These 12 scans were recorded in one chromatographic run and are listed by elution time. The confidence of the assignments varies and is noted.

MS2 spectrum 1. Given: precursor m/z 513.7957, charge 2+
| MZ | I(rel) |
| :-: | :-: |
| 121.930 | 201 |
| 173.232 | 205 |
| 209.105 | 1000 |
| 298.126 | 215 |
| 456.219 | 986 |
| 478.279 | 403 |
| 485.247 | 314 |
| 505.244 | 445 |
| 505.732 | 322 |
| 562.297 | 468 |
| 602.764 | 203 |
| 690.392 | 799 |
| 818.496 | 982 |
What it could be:
#1 AHKKGVGSSR	90%
Mods: none | Precursor mass error: +3.7 ppm | Precursor neutral mass: 1025.577 Da
Annotation: {"209.105": "b2", "478.279": "y9(2+)", "562.297": "y6", "690.392": "y7", "818.496": "y8"}

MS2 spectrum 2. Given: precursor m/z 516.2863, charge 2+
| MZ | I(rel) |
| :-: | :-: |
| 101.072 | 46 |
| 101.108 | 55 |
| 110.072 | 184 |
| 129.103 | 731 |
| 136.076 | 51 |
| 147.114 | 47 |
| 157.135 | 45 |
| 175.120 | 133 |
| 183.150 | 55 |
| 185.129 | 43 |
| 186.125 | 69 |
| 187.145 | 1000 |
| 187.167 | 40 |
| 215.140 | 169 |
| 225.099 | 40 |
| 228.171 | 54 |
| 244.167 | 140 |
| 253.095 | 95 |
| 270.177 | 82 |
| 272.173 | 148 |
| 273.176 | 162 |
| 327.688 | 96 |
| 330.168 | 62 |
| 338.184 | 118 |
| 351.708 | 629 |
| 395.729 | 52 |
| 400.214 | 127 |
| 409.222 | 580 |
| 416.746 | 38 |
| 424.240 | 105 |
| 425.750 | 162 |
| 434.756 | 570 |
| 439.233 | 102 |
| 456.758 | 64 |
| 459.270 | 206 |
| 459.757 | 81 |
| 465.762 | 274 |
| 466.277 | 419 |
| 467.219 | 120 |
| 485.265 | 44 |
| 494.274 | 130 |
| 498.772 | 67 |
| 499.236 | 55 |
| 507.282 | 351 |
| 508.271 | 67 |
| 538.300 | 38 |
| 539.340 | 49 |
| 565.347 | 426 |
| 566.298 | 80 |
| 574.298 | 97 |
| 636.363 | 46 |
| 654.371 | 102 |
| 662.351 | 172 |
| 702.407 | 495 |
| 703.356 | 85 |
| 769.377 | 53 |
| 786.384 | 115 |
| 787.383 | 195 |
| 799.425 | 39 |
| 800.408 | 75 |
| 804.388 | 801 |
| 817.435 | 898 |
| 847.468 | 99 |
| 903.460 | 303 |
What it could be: unidentified
Precursor neutral mass: 1030.558 Da

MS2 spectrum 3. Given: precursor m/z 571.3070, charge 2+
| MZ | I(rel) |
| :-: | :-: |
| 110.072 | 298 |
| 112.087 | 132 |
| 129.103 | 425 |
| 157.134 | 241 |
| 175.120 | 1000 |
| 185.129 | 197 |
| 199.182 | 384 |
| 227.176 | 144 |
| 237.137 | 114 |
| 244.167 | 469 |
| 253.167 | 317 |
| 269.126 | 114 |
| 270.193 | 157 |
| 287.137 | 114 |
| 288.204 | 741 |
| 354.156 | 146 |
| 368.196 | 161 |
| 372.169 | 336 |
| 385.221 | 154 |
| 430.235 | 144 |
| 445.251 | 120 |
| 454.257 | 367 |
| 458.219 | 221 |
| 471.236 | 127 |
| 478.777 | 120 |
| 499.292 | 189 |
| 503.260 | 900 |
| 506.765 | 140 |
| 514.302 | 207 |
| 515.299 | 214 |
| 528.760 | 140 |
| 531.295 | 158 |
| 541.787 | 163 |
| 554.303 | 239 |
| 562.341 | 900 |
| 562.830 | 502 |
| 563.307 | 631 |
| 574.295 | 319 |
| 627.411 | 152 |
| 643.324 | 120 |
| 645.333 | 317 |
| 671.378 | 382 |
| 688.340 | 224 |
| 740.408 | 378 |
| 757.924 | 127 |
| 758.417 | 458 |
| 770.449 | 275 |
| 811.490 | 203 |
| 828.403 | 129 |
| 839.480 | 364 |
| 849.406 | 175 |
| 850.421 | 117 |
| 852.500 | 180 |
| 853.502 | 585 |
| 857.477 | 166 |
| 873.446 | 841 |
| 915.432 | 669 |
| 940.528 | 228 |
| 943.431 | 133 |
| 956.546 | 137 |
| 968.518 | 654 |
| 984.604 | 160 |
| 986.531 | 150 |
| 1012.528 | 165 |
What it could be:
#1 FSHVTAPGTPK	90%
Mods: none | Precursor mass error: +5.9 ppm | Precursor neutral mass: 1140.599 Da
Annotation: {"110.072": "imm. H", "129.103": "y1-H2O", "244.167": "y2", "354.156": "b3-H2O", "372.169": "b3", "445.251": "y9-H2O(2+)", "454.257": "y9(2+)", "471.236": "b4", "499.292": "y5", "643.324": "b6", "671.378": "y7", "770.449": "y8"}
Another precursor seems to contribute: LRDINGAVER (2+, m/z 571.82): y1 175.120, b2 270.193, b3 385.221, y5 531.295, y6 645.333, b7 740.408, y7 758.417, b8 839.480, y8 873.446, b9 968.518

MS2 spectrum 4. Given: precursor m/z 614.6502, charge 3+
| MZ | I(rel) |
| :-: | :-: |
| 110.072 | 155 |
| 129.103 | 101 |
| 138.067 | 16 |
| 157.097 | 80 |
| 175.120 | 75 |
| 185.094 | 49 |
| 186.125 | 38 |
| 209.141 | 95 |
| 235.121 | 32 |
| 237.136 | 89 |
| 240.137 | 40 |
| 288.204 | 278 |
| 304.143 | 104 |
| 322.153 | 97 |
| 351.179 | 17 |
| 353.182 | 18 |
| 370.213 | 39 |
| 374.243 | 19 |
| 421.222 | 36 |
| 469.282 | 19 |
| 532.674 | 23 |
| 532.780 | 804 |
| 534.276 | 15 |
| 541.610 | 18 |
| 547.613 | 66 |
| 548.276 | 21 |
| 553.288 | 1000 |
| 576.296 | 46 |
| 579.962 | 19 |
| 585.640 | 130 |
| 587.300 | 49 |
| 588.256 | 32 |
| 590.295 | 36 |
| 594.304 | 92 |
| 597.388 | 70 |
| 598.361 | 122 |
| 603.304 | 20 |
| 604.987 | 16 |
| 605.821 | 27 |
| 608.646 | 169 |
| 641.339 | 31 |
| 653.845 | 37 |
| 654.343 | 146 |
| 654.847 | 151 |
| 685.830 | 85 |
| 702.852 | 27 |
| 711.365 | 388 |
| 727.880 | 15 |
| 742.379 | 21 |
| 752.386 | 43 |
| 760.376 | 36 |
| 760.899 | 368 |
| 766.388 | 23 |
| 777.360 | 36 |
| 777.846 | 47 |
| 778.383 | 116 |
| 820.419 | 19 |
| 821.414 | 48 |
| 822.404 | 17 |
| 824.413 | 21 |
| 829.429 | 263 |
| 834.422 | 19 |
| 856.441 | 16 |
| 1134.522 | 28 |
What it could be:
#1 SPHVNKDSREQFEIR	99%
Mods: none | Precursor mass error: +5.8 ppm | Precursor neutral mass: 1840.929 Da
Annotation: {"110.072": "imm. H", "157.097": "a2", "175.120": "y1", "185.094": "b2", "209.141": "internal HV-CO", "235.121": "internal PH", "237.136": "internal HV", "288.204": "y2", "304.143": "b3-H2O", "322.153": "b3", "351.179": "internal HVN", "421.222": "b4", "532.780": "y8(2+)", "553.288": "y13(3+)", "585.640": "y14(3+)", "590.295": "y9(2+)", "608.646": "precursor-H2O(3+)", "654.343": "y10(2+)", "654.847": "y10(2+) 13C", "702.852": "y11-NH3(2+)", "711.365": "y11(2+)", "752.386": "y12-NH3(2+)", "760.376": "b7-H2O", "760.899": "y12(2+)", "778.383": "b7", "820.419": "y13-H2O(2+)", "821.414": "y6", "829.429": "y13(2+)", "834.422": "b14(2+)"}

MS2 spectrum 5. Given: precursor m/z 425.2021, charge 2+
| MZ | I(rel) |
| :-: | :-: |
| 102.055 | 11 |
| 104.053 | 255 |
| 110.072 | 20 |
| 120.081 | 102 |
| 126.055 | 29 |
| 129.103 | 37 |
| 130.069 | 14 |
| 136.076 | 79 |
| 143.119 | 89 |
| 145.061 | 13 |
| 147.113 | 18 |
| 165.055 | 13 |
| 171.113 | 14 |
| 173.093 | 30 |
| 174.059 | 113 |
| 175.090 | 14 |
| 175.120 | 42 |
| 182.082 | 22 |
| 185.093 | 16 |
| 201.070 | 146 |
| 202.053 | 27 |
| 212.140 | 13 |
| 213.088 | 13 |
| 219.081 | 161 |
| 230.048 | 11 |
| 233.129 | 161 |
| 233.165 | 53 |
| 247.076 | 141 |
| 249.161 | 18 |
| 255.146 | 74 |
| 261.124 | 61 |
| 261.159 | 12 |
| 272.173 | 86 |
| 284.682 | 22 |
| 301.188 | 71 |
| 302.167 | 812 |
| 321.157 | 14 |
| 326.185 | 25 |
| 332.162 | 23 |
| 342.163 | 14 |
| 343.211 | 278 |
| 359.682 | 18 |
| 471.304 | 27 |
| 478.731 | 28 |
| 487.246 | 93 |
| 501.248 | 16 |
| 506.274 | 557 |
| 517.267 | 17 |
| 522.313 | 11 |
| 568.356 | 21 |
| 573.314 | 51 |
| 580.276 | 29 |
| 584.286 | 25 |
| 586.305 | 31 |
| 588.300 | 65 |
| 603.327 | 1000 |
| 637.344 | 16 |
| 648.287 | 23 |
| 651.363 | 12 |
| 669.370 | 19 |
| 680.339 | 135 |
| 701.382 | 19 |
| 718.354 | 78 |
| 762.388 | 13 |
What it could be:
#1 MDPYAPR	95%
Mods: none | Precursor mass error: +5.4 ppm | Precursor neutral mass: 848.390 Da
Annotation: {"104.053": "imm. M", "136.076": "imm. Y", "175.120": "y1", "185.093": "internal DP-CO", "213.088": "internal DP", "219.081": "a2", "233.129": "internal PY-CO", "247.076": "b2", "255.146": "y2-NH3", "261.124": "internal PY", "272.173": "y2", "302.167": "y5(2+)", "326.185": "y3-NH3", "332.162": "internal PYA", "343.211": "y3", "359.682": "y6(2+)", "506.274": "y4", "586.305": "y5-NH3", "603.327": "y5", "718.354": "y6"}

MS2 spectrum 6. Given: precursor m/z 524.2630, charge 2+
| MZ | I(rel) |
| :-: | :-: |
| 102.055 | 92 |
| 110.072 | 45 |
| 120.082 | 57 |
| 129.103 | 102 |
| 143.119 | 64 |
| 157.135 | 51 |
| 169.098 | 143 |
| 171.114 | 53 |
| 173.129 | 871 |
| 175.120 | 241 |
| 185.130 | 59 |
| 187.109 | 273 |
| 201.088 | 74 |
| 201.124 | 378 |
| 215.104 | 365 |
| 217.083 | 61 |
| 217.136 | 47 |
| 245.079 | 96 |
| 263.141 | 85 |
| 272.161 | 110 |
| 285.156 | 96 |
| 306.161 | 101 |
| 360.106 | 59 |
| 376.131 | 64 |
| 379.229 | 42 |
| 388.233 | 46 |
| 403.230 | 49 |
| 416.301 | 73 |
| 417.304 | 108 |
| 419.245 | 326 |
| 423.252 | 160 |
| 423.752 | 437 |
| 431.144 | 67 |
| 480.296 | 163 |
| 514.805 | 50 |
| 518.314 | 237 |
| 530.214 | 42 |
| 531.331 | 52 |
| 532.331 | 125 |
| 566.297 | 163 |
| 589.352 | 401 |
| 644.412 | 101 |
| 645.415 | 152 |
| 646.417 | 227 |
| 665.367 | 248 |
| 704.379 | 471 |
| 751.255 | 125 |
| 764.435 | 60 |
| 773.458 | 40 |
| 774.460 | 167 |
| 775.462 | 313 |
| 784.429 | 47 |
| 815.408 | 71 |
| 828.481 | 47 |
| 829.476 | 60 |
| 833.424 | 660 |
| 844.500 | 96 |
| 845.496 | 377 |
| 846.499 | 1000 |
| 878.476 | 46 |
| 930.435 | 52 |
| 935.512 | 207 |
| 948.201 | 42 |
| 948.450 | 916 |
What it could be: no reliable match
Precursor neutral mass: 1046.511 Da
Several fragments fit a peptide of similar m/z: IGNVVYIDR (2+, m/z 524.80): b2 171.114, y1 175.120, b3 285.156, y3 403.230, y4 566.297, y6 764.435, y7 878.476

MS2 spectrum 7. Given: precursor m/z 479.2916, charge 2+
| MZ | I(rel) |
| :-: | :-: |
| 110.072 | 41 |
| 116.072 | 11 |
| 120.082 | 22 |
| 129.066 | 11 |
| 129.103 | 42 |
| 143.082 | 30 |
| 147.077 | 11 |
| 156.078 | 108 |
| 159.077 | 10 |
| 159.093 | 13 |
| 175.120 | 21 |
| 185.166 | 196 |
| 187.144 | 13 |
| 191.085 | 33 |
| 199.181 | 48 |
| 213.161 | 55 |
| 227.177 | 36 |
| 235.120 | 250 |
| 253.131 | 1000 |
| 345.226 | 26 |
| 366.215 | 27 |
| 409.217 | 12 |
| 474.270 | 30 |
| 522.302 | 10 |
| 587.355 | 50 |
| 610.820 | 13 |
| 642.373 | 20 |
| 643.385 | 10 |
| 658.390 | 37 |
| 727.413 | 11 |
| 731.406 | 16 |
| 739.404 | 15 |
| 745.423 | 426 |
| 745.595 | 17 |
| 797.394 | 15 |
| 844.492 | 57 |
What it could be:
#1 IVSAIEGIR	99%
Mods: none | Precursor mass error: +3.3 ppm | Precursor neutral mass: 956.569 Da
Annotation: {"175.120": "y1", "185.166": "a2", "213.161": "b2", "345.226": "y3", "474.270": "y4", "587.355": "y5", "658.390": "y6", "727.413": "y7-H2O", "745.423": "y7", "844.492": "y8"}

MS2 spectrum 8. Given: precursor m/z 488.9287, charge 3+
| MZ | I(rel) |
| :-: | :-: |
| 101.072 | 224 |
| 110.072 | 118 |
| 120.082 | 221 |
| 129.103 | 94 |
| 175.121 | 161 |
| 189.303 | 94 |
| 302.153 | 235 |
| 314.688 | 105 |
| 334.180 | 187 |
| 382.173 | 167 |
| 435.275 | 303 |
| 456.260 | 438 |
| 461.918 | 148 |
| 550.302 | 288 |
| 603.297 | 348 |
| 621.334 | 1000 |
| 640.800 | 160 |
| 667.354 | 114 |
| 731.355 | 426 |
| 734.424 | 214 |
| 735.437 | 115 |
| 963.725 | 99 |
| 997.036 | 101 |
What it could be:
#1 RGEIM(ox)QIADIFR	99%
Mods: oxidation on M5 | Precursor mass error: +6.0 ppm | Precursor neutral mass: 1463.764 Da
Annotation: {"101.072": "imm. Q", "120.082": "imm. F", "175.121": "y1", "302.153": "b5(2+)", "435.275": "y3", "456.260": "b4", "550.302": "y4", "603.297": "b5", "621.334": "y5", "667.354": "b6-CH4SO", "731.355": "b6", "734.424": "y6"}

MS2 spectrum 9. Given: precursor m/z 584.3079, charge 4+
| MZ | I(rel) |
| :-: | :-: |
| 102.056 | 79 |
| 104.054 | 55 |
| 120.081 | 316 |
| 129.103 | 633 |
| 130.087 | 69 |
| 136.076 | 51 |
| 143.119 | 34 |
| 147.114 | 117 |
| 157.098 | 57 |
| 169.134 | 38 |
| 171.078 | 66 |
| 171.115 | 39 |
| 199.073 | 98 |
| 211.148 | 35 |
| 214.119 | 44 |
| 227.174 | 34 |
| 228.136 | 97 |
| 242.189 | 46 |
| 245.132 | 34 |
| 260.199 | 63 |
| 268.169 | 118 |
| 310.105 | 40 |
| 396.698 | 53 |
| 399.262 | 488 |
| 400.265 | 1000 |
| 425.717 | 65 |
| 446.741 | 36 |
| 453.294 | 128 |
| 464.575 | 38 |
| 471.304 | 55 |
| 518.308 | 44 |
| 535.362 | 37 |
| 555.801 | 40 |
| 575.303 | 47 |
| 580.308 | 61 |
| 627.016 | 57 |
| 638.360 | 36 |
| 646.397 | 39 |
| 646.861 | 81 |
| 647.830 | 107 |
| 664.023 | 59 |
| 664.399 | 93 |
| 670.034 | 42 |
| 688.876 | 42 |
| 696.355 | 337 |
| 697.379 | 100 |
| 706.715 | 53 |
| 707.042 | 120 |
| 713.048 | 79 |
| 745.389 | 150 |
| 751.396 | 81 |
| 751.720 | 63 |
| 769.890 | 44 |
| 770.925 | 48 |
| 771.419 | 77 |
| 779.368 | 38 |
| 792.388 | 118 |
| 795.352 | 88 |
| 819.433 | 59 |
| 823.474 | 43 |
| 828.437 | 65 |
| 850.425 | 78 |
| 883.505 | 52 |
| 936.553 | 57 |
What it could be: unknown
Precursor neutral mass: 2333.202 Da

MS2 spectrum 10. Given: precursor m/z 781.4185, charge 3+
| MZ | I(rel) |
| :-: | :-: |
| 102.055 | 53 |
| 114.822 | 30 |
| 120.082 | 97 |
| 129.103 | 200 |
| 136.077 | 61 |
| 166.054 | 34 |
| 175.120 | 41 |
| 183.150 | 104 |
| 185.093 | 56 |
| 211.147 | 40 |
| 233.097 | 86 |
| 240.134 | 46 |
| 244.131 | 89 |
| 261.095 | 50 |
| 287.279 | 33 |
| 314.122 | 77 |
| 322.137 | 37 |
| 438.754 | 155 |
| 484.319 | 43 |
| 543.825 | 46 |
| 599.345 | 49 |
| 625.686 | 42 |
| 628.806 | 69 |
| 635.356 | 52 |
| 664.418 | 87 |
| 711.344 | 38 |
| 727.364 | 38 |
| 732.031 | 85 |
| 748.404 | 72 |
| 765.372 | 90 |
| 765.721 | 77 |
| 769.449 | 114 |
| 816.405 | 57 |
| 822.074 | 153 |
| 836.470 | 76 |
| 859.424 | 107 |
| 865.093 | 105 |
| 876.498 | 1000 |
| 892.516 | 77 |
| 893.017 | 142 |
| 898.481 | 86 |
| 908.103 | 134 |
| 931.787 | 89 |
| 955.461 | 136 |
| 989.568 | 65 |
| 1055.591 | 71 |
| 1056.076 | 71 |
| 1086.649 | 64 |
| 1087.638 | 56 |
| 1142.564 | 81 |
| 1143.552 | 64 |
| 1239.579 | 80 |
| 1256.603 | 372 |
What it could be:
#1 KEILDGLEEDNPLPDTFRIK	90%
Mods: none | Precursor mass error: +7.3 ppm | Precursor neutral mass: 2341.234 Da
Annotation: {"102.055": "imm. E", "120.082": "imm. F", "129.103": "y1-H2O", "183.150": "internal PL-CO", "211.147": "internal PL", "240.134": "b2-H2O", "438.754": "y7(2+)", "484.319": "b4", "543.825": "y9(2+)", "599.345": "b5", "628.806": "b11(2+)", "664.418": "y5", "769.449": "b7", "876.498": "y7", "898.481": "b8", "955.461": "b17-NH3(2+)", "989.568": "y8", "1086.649": "y9", "1142.564": "b10", "1239.579": "b11-NH3", "1256.603": "b11"}

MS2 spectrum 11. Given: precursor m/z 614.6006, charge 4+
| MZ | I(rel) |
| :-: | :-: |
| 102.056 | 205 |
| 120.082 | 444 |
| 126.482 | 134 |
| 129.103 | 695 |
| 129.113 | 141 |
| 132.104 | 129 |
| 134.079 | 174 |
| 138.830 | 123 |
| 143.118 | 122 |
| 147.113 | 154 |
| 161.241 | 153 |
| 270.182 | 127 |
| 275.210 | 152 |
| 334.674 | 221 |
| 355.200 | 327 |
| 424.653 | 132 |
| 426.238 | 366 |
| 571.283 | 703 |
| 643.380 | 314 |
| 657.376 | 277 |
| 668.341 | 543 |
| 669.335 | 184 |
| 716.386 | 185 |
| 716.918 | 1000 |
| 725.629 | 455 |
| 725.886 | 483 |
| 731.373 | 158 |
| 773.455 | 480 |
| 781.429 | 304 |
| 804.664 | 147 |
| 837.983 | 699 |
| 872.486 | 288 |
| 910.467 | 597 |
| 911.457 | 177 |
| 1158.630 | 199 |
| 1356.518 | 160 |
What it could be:
#1 IREGDPLEIFVDREGEVILKK	90%
Mods: none | Precursor mass error: +10.2 ppm | Precursor neutral mass: 2454.373 Da
Annotation: {"102.056": "imm. E", "120.082": "imm. F", "129.103": "y1-H2O", "129.113": "imm. R", "147.113": "y1", "275.210": "y2", "334.674": "b6(2+)", "571.283": "b5", "643.380": "y11(2+)", "668.341": "b6", "716.918": "y12(2+)", "773.455": "y13(2+)", "781.429": "b7", "837.983": "y14(2+)", "910.467": "b8"}

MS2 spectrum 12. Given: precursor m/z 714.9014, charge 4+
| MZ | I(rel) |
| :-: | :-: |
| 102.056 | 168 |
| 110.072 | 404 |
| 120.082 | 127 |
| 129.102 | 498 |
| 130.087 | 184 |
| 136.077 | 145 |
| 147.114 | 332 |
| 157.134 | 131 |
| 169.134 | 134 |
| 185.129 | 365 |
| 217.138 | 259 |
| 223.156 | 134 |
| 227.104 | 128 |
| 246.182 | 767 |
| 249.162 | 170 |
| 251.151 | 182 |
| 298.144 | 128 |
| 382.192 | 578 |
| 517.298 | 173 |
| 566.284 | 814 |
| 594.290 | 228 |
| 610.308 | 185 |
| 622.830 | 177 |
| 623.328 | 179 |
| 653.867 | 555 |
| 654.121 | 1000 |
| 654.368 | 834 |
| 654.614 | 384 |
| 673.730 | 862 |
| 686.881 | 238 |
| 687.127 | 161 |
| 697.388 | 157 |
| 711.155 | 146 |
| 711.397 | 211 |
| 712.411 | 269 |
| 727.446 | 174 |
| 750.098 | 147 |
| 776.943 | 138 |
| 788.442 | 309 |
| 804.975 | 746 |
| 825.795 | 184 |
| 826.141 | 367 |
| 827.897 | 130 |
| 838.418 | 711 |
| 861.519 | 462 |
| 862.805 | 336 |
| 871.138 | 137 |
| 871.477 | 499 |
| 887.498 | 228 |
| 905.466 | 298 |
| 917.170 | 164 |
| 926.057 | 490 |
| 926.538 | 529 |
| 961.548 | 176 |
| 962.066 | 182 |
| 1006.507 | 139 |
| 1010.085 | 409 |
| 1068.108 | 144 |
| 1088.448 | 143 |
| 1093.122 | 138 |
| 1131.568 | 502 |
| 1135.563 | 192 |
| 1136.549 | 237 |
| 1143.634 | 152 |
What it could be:
#1 IMHIDIDPAEIGKNVRVDIPLVGDVK	99%
Mods: none | Precursor mass error: +6.5 ppm | Precursor neutral mass: 2855.576 Da
Annotation: {"102.056": "imm. E", "110.072": "imm. H", "129.102": "y1-H2O", "130.087": "y1-NH3", "147.114": "y1", "217.138": "a2", "223.156": "internal HI-CO", "246.182": "y2", "251.151": "internal HI", "382.192": "b3", "517.298": "y5", "610.308": "b5", "653.867": "y24(4+)", "654.121": "y24(4+) 13C", "654.368": "y24(4+) 13C2", "654.614": "y24(4+) 13C3", "673.730": "y19(3+)", "712.411": "y13(2+)", "727.446": "y7", "804.975": "y15(2+)", "825.795": "y23(3+)", "838.418": "b7", "861.519": "y16(2+)", "871.138": "b24(3+)", "871.477": "y24(3+)", "926.057": "y17(2+)", "961.548": "y18(2+)", "1006.507": "b9", "1010.085": "y19(2+)", "1135.563": "b10"}

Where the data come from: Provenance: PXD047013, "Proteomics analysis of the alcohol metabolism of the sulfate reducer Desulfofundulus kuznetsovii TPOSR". Origin (species): Desulfofundulus sp. TPOSR. Digestion: trypsin. Instrument: Orbitrap Exploris 480 (fragmentation by HCD).